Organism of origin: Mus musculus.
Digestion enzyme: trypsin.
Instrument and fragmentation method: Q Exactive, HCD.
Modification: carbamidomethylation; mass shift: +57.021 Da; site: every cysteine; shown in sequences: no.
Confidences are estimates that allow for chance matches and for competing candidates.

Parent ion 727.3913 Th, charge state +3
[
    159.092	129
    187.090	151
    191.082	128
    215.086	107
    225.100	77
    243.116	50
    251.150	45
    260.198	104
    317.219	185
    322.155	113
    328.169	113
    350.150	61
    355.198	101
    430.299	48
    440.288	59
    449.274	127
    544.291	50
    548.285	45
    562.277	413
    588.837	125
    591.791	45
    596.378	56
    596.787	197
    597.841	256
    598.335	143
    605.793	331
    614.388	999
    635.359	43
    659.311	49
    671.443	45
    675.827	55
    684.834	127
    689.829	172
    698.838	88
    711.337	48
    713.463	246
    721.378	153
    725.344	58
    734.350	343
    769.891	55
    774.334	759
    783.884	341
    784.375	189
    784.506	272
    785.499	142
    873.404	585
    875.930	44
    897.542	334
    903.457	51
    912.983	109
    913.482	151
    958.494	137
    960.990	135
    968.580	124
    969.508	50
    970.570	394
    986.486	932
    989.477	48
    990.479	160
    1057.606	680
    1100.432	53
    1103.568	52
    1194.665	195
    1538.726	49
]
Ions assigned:
260.198	y2
430.299	y4
671.443	y7
897.542	y9
449.274	y9++
968.580	y10
721.378	precursor-H2O+++
159.092	Imm-W
Match: LSFIGTPYWM[Oxidation]APEVAAVALK, 0.90
PTMs: oxidation on M10; Molecular formula: C104H158N22O27S; Precursor error: +6.1 ppm; Share of listed intensity explained: 9%; Cleavages seen: 5 of 19; Protein: Mitogen-activated protein kinase kinase kinase kinase 1 (Map4k1, P70218); Organism: Mus musculus; Stretches of unproven order: L1-M10, P12-E13, V14-A16, V17-A18, L19-K20